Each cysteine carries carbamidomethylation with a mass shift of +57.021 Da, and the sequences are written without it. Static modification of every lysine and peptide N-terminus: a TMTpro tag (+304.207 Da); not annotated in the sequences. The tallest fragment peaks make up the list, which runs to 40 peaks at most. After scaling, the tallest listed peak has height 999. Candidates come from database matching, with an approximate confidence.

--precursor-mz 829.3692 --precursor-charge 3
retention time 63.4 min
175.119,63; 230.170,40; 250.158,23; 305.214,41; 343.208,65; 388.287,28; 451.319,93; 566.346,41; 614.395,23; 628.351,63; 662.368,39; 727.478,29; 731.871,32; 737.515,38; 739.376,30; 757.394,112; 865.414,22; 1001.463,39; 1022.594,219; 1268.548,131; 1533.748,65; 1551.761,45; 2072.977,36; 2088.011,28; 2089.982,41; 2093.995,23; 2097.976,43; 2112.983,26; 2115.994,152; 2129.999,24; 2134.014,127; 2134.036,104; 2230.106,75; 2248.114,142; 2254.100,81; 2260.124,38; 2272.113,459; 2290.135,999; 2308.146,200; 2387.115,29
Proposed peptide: RGLLYDS(ph)S(ph)EEDEERPAR (fairly high)
Mass error: +0.4 ppm
Protein: DNA replication licensing factor MCM2 (Mcm2, P97310)
Organism: Mus musculus
Order not fixed by the main ion series: R1-D6, S7-E9, E10-D11, P15-A16
Ion assignments: y1 (175.119), y4(2+) (250.158), intact tag (305.214), y3 (343.208), b3-NH3 (614.395), y5 (628.351), b4-NH3 (727.478), y6-H2O (739.376), y6 (757.394), y8 (1001.463), b6 (1022.594)

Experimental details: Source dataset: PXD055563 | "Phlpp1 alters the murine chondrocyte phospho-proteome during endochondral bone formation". The sample is from Mus musculus. Conditions of this sample: material: chondrocytes; extract: phosphopeptide enriched (Fe-NTA); fraction: 03. The protease here was trypsin. Recorded on Orbitrap Fusion Lumos.